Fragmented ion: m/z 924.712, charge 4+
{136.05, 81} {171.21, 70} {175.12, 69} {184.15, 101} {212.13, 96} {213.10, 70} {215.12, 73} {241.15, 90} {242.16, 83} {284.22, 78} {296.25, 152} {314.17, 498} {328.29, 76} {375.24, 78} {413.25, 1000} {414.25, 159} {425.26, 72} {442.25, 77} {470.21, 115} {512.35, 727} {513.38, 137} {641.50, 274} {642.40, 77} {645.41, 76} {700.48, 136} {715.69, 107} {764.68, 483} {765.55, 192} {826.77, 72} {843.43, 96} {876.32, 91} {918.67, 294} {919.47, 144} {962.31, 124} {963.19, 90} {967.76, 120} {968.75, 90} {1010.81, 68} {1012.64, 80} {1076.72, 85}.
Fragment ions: -
Potential peptides: unidentified

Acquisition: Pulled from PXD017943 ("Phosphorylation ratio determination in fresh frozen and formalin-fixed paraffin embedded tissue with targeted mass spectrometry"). The sample analysed here came from Homo sapiens. Recorded for this sample: material: fresh frozen brain tissue; clinical group: normal brain. Data acquired on Orbitrap Fusion Lumos. Fragment masses are of low resolution, good to about 0.5 m/z.